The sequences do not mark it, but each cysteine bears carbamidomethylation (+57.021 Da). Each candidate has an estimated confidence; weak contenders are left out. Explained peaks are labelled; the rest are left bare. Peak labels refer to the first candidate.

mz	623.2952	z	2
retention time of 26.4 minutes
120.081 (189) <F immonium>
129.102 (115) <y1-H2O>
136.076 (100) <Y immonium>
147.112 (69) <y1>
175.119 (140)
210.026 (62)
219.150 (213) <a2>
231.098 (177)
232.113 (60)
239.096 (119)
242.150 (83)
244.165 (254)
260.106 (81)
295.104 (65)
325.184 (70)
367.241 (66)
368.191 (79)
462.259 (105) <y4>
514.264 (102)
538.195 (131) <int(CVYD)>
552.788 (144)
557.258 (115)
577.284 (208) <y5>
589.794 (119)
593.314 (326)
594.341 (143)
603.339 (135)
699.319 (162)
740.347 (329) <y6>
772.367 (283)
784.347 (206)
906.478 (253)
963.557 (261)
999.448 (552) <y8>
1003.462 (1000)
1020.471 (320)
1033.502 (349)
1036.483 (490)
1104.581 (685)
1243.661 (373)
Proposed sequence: FVCVYDVSEK, 0.99
Modifications: only the fixed ones
Formula: C56H84N12O18S
Monoisotopic mass: 1244.5747 Da
Mass error: +0.9 ppm
Share of listed intensity explained: 23%
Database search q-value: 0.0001
Stretches of unproven order: F1-V2, C3-V4, V7-E9

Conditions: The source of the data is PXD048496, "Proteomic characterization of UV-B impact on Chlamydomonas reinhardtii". The sample material stems from Chlamydomonas reinhardtii. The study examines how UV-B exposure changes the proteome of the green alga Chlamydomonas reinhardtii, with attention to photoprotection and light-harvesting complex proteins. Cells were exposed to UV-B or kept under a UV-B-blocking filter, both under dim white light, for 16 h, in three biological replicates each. Experimental condition: material: cells, membrane-enriched pellet; treatment: control (UV-B blocked); time: 16 h; medium: High Salt Medium. Proteins were cut into peptides with trypsin. Which instrument? Q Exactive HF.